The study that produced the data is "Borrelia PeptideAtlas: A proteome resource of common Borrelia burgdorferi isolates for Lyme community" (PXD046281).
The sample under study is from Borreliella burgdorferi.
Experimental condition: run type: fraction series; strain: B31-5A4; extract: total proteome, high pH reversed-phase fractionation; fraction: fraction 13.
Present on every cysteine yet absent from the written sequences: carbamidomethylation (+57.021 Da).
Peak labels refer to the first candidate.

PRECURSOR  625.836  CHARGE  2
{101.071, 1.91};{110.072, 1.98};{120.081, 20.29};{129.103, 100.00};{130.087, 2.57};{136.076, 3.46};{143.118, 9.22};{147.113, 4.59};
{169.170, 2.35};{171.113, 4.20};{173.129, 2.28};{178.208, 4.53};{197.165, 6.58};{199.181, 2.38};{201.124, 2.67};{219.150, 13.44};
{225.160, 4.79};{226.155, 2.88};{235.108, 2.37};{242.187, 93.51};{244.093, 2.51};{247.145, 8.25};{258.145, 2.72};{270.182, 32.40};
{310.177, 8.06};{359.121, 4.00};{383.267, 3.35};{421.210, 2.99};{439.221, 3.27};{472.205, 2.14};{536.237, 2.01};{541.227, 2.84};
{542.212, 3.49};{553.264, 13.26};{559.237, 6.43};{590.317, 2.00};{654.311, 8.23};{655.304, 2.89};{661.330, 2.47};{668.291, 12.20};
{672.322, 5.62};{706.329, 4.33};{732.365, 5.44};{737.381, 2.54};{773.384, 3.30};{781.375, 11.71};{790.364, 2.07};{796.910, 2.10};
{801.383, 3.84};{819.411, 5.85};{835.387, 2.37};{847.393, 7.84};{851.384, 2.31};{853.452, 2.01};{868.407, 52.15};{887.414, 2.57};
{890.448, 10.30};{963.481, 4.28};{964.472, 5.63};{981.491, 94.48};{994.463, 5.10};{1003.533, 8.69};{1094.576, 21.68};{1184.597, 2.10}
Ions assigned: nothing assigned
Plausible peptides: unidentified